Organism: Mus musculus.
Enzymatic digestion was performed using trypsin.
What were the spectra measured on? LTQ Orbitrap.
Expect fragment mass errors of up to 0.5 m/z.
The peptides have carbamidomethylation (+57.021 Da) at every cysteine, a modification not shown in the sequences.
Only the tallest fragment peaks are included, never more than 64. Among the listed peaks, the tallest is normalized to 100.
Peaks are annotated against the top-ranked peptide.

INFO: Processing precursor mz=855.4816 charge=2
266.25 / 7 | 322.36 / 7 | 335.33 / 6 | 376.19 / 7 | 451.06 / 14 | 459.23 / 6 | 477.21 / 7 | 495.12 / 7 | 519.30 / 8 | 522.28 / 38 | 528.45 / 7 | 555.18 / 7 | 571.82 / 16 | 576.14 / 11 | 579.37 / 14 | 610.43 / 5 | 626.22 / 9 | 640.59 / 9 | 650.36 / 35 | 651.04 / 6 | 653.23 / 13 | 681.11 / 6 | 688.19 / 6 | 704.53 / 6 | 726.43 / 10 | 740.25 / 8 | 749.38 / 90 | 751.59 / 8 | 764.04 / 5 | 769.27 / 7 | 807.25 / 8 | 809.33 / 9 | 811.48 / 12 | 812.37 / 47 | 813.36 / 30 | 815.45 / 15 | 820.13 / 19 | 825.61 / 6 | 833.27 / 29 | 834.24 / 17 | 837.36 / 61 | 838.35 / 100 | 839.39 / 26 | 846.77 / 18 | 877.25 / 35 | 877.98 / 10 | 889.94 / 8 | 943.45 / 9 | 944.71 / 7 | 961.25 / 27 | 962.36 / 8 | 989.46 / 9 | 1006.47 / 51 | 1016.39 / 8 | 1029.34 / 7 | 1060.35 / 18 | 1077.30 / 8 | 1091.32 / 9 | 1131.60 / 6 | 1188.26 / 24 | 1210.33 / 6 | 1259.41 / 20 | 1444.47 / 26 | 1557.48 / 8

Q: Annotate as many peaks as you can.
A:
451.06: y4+
522.28: y5+
650.36: y6+
740.25: y14-H2O++
749.38: y7+ or y14++
820.13: y8+
833.27: b7+
834.24: b7+ 13C
877.25: y9+
943.45: b9-H2O+
961.25: b9+
962.36: b9+ 13C
1006.47: y10+
1060.35: b10+
1188.26: b11+
1259.41: b12+
1444.47: b14+
1557.48: b15+

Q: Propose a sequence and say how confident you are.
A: VIYQSLEGAVQAGQLK[+6.0201]
Estimated probability: 0.99

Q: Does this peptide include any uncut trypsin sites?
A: No, none.